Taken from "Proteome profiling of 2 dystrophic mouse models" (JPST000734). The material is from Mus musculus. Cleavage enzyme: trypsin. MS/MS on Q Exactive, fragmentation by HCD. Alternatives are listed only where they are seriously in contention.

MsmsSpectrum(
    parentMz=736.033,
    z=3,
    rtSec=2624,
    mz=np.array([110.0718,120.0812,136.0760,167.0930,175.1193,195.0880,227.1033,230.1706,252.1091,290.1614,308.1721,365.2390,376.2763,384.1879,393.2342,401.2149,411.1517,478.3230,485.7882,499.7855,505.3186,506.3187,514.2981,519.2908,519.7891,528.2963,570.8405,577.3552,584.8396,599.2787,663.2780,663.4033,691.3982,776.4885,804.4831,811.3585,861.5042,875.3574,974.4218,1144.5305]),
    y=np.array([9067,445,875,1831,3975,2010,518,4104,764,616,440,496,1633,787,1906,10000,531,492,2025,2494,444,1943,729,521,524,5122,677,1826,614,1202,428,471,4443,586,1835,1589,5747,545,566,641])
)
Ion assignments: y3 401.2149; immonium H 110.0718; b6 861.5042; b8 2+ 528.2963; b4 691.3982; cleaved tag 230.1706; y1 175.1193; b7 2+ 499.7855; int(GH) 195.0880; b2 506.3187; b1 393.2342; b5 804.4831; int(GH-CO) 167.0930; b3 577.3552; y7-CH4SO 811.3585; y5-CH4SO 599.2787; immonium Y 136.0760; y3-NH3 384.1879; int(GHG) 252.1091; y10-CH4SO 1144.5305; b9 2+ 584.8396; a5 776.4885; y8-CH4SO 974.4218; y7 875.3574; b8-H2O 2+ isotope 519.7891; b8-H2O 2+ 519.2908; int(PE) 227.1033; a1 365.2390; a2 478.3230; a4 663.4033; int(LGH) 308.1721; y5 663.2780
Interpretation: (tmt)-YIANLGHGLYPDM(ox)DPER 99%
Modifications: a TMT 6/10/11-plex tag on the N-terminus and oxidation on M13; Calculated mass: 2205.0727 Da; Matched intensity: 91%; Cleavages seen: 13 of 16; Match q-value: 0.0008; Taxon: Mus musculus; Order not fixed by the main ion series: P11-D12, M13-D14, P15-E16